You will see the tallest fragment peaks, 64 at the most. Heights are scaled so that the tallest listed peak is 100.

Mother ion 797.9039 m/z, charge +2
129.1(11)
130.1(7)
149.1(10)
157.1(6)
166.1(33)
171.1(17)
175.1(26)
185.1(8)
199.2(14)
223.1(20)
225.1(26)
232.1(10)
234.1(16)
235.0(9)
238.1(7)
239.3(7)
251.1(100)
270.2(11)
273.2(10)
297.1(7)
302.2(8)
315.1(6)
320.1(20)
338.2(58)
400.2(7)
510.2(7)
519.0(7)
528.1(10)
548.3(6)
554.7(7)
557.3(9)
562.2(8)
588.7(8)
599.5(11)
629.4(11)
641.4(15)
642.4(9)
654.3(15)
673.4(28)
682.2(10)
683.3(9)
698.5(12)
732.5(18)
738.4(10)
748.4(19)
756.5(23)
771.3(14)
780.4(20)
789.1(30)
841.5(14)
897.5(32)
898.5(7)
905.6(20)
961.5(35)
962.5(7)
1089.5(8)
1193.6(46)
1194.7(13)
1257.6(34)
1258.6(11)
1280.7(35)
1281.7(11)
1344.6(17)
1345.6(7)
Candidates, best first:
1. IHSPAQPDATAM[Oxidation]AIR, high, 99%
Molecular formula: C67H111N21O22S
Theoretical neutral mass: 1593.7933 Da
Precursor error: -0.0 ppm
Share of listed intensity explained: 41%
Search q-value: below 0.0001
Protein match: Amidohydrolase 3 (MSMEI_3771, I7GCB4)
Location: 10-24
Species: Mycolicibacterium smegmatis
Measured neutral mass: 1593.793 Da
Matched peaks: 175.1 [y1 +R], 961.5 [y9], 1257.6 [y12 +PAQ], 629.4 [y12^2], 1344.6 [y13 +S], 251.1 [b2 +IH], 338.2 [b3 +S], 654.3 [b13^2], 157.1 [y1-H2O], 270.2 [y2-H2O], 234.1 [b2-NH3], 320.1 [b3-H2O], 223.1 [a2], 732.5 [y14-H2O^2 or y7-NH3], 789.1 [precursor-H2O^2], 962.5 [y9 13C], 1258.6 [y12 13C], 1345.6 [y13 13C]

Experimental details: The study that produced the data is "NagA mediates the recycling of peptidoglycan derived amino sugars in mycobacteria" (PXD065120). Sampled organism(s): Mycolicibacterium smegmatis. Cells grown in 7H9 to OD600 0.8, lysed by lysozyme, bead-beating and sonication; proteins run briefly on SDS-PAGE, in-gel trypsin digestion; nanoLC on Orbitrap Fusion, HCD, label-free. Sample conditions: material: whole cells; medium: Middlebrook 7H9; time: mid-exponential phase (OD600 0.8); genotype: nagA deletion mutant. Protease used: trypsin. MS instrument: Orbitrap Fusion. Expect fragment mass errors of up to 0.5 m/z.